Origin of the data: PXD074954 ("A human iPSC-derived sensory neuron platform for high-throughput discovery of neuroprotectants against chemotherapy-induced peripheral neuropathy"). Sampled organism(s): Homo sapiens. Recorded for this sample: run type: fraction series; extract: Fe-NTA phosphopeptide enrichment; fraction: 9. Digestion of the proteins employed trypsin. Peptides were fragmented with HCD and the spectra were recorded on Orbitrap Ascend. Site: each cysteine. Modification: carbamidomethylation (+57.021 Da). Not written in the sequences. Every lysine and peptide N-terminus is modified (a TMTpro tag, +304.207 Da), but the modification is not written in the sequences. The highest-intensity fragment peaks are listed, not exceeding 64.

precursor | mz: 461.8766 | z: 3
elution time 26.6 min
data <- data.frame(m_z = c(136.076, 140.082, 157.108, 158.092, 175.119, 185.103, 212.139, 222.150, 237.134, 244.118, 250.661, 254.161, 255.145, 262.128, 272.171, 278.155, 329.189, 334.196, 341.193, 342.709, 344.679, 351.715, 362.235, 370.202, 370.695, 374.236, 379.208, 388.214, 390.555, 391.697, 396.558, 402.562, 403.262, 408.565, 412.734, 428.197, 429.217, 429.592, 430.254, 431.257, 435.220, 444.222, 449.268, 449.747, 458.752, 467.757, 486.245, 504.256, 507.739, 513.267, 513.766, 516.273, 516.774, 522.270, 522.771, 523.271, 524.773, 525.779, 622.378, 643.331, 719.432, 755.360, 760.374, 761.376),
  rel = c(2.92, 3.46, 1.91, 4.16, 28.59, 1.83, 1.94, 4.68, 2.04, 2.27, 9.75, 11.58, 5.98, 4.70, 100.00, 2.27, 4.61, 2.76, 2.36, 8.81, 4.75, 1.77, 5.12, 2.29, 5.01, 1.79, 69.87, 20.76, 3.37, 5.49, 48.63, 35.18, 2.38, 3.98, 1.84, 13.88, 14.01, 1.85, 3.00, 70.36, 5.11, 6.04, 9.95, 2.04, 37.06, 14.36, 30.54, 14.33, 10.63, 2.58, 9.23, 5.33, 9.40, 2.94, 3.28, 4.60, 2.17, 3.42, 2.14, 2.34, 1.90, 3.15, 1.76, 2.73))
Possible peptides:
1. GS[Phospho]PRYS[Phospho]PR [0.99]
Elemental formula: C47[13C]7H89N15[15N]2O21P2
Protein match: Serine/arginine-rich splicing factor 1 (SRSF1, Q07955)
Protein positions: 233-240
Protein's organism: Homo sapiens
Precursor neutral mass: 1382.608 Da
Stretches of unproven order: P3-R4, Y5-S6
Assigned peaks:
136.076 → imm Y
157.108 → y1-H2O
158.092 → y1-NH3
175.119 → y1
254.161 → y2-H2O
255.145 → y2-NH3
272.171 → y2
341.193 → y3-H3PO4
342.709 → b4-H3PO4++
362.235 → b1
379.208 → y6-H3PO4++
391.697 → b4++
428.197 → y6++
429.217 → precursor-H3PO4+++
431.257 → b2-H3PO4
504.256 → y4-H3PO4
507.739 → b6-H3PO4++